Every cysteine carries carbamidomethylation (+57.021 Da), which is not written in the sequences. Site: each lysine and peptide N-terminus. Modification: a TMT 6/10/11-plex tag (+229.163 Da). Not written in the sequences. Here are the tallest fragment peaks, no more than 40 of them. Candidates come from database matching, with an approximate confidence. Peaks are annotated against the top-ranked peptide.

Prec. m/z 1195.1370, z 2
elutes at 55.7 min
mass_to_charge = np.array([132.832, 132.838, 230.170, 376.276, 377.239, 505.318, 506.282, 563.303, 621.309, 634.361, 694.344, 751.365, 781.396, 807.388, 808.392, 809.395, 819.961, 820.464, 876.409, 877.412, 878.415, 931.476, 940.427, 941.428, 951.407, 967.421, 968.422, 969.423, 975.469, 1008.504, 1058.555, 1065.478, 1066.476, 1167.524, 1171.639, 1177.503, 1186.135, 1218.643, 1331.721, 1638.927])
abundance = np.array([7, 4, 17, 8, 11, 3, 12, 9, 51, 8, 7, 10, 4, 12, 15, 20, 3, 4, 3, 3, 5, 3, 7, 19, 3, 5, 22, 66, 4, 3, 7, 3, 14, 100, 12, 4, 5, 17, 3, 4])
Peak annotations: y1 +K at 376.276; y2 +E at 505.318; y3 +E at 634.361; y7 at 1008.504; y9 +PL at 1218.643; y10 +L at 1331.721; y13 +PPL at 1638.927; y13(2+) at 819.961; b3 +GFE at 563.303; b4 +M at 694.344; b5 +G at 751.365; b8 +PPL at 1058.555; b9 +L at 1171.639; prec-H2O(2+) at 1186.135; tag ion at 230.170; y13(2+) 13C at 820.464
Best match: GFEMGPPLLPLGTTDEEK
Confidence: near certain
Other possibilities: none found
PTMs: only the fixed ones; Formula: C102[13C]8H175N21[15N]2O33S; Error: -2.4 ppm; Share of listed intensity explained: 23%; Cleavages seen: 9 of 17; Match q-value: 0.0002; Order taken from the database: G1-E3, P6-L8, P10-L11, G12-D15

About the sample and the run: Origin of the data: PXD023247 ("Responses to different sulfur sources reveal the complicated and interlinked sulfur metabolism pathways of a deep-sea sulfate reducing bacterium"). The biological source of the sample is Oceanidesulfovibrio marinus. The enzyme used for digestion was trypsin. Instrument used: Q Exactive Plus. Fragmentation used: HCD.